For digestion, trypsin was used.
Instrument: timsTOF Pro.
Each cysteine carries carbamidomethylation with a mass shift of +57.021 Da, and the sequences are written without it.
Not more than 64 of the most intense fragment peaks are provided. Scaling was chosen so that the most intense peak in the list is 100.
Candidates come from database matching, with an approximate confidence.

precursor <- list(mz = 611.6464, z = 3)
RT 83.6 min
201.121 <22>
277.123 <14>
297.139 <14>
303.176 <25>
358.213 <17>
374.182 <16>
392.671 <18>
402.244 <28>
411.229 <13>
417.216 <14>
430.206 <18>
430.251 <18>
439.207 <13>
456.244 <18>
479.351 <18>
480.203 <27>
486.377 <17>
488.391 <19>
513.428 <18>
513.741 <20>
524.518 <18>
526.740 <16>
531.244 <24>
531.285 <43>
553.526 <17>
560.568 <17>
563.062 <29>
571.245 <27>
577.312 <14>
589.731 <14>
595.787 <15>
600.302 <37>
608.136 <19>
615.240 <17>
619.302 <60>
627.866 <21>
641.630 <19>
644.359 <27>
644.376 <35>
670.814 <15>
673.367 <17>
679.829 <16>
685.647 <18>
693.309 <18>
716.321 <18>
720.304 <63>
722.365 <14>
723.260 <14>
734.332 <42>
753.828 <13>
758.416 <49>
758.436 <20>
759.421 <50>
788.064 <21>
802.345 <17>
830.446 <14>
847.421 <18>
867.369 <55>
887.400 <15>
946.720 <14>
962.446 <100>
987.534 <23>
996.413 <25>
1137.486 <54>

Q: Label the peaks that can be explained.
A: 303.176 is y3 +AGR, 402.244 is y4 +V, 531.285 is y5 +E, 644.376 is y6 +L, 758.416 is y7 +N, 619.302 is b5, 734.332 is b6 +D, 847.421 is b7 +L, 962.446 is b8 +D, 716.321 is b6-H2O, 201.121 is a2, 456.244 is LDIN internal

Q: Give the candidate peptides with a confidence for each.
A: DLKDFDLDINLEVAGR (90%)

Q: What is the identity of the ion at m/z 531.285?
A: Peak at m/z 531.285, assigned y5: the last 5 residues (EVAGR), charge 1+.